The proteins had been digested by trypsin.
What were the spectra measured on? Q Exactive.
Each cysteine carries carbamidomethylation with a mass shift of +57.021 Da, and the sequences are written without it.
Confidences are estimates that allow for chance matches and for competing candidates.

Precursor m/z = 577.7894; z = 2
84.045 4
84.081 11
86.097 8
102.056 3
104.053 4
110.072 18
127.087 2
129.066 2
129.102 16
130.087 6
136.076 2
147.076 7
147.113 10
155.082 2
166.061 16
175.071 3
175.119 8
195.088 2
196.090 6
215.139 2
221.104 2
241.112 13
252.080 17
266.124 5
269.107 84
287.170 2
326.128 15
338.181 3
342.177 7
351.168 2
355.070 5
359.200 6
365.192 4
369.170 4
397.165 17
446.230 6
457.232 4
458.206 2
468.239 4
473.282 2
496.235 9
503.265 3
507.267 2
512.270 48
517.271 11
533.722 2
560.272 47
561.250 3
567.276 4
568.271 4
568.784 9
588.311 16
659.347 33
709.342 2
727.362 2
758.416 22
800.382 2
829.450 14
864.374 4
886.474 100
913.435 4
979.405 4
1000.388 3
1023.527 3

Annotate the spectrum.
175.119 y1, 359.200 y3, 446.230 y4, 517.271 y5, 588.311 y6, 659.347 y7, 758.416 y8, 829.450 y9, 886.474 y10, 1023.527 y11, 512.270 y11++, 269.107 b2, 326.128 b3, 397.165 b4, 496.235 b5, 567.276 b6, 709.342 b8, 342.177 y3-NH3, 503.265 y11-H2O++, 241.112 a2, 369.170 a4, 468.239 a5, 568.784 precursor-H2O++, 129.066 int. GA, 195.088 int. HG, 266.124 int. HGA, 365.192 int. HGAV, 104.053 imm(M), 110.072 imm(H)

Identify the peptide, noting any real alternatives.
MHGAVAAASPSR
ID confidence: almost certain, 99%
Runners-up: none close

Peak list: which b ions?
b2, b3, b4, b5, b6 and b8.

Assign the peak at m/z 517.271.
You are looking at y5 at m/z 517.271, which corresponds to the last 5 residues (ASPSR), charge 1+.